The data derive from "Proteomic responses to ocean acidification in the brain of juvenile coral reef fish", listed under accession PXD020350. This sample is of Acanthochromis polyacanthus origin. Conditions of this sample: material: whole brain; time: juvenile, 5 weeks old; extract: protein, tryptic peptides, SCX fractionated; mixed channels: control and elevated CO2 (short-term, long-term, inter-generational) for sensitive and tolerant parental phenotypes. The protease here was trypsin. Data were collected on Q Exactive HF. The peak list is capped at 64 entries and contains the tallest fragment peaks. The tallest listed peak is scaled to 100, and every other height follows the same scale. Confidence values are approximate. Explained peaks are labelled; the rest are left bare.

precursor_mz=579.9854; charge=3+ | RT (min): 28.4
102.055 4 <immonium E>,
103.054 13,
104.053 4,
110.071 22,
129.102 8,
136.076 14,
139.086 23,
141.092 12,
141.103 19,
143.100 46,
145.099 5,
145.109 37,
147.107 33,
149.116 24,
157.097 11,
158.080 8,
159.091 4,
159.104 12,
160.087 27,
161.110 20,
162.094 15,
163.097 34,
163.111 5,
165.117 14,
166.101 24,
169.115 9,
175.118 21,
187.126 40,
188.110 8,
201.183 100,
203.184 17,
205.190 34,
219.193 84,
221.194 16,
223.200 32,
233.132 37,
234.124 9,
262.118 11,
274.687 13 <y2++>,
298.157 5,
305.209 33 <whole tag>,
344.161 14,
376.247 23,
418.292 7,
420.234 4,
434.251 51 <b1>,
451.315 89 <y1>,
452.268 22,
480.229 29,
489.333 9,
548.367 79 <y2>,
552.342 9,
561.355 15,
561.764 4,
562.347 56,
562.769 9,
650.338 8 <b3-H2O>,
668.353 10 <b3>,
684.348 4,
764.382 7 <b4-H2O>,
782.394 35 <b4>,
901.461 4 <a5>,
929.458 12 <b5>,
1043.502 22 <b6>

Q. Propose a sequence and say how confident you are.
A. [iTRAQ8plex]-EFSNFNFPK[iTRAQ8plex], probability 99%